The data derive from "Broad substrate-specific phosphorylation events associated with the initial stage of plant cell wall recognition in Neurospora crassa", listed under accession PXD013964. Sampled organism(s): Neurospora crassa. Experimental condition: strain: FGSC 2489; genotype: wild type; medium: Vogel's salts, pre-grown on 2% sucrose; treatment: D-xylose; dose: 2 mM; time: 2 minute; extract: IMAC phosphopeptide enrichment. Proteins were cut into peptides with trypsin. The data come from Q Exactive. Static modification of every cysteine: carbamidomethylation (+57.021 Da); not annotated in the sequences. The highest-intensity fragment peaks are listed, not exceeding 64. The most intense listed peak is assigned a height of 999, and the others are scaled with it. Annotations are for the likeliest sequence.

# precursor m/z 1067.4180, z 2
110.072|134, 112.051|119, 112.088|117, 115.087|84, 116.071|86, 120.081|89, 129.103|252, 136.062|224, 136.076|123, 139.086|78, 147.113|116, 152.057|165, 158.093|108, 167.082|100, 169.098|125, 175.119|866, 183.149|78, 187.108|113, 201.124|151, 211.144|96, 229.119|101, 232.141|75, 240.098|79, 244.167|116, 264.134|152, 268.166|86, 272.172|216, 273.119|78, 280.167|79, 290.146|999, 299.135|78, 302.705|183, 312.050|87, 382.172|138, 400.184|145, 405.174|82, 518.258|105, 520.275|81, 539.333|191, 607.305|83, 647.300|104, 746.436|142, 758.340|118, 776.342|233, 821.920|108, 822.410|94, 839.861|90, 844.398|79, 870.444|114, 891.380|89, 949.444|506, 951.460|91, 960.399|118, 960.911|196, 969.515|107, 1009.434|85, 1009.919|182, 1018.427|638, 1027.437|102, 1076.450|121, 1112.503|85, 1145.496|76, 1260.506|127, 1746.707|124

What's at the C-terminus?
Arginine [R].

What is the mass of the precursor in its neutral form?
2132.821 Da, from (m/z − 1.00728) × 2.

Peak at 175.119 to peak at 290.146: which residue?
Gap of 115.027 observed, consistent with residue mass 115.027 for aspartate (D).

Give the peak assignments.
175.119 y1, 290.146 y2, 405.174 y3, 518.258 y4, 647.300 y5, 776.342 y6, 229.119 b2, 158.093 y1-NH3, 273.119 y2-NH3, 758.340 y6-H2O, 960.399 y8-H3PO4, 960.911 y16-H3PO4^2, 1145.496 b10-H3PO4, 1260.506 b11-H3PO4, 1746.707 b15-H3PO4, 201.124 a2, 1018.427 prec-H3PO4^2, 112.088 imm(R-NH3), 120.081 imm(F)

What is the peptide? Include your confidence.
DLEQGFRDDS[+79.9663]DEEIDDR
Assignment confidence: 99%
Other possibilities: none close

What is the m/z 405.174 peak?
At m/z 405.174: y3, corresponding to the last 3 residues (DDR), charge 1+.

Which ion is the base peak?
You are looking at y2 at m/z 290.146, which corresponds to the last 2 residues (DR), charge 1+.

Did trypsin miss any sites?
The chain stayed uncut after R7, which makes 1.